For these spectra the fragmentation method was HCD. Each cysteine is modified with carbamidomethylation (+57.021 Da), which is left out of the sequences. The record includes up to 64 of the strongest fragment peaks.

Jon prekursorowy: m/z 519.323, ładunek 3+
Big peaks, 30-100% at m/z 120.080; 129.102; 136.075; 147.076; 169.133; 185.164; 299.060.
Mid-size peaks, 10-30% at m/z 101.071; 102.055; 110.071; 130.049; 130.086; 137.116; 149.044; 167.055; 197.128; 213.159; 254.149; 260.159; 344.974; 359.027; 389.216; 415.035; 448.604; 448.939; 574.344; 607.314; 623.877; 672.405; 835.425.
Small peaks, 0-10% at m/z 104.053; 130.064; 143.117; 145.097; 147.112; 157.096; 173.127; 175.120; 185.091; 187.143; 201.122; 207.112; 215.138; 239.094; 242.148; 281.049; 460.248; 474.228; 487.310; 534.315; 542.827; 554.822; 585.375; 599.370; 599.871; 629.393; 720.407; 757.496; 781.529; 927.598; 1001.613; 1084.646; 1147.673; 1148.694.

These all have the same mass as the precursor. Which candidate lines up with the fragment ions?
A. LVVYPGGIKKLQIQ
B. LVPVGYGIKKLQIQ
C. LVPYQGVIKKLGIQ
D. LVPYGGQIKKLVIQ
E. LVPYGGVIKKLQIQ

Best fit: B

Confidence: 0.99
Peaks accounted for: {"147.076": "y1", "260.159": "y2", "629.393": "y5", "757.496": "y6", "927.598": "y8", "1147.673": "y10", "574.344": "y10++", "623.877": "y11++", "672.405": "y12++", "448.604": "y12+++", "213.159": "b2", "130.049": "y1-NH3", "242.148": "y2-H2O", "185.164": "a2", "254.149": "PVG internal", "101.071": "Imm-Q", "136.075": "Imm-Y", "448.939": "y12+++ iso1"}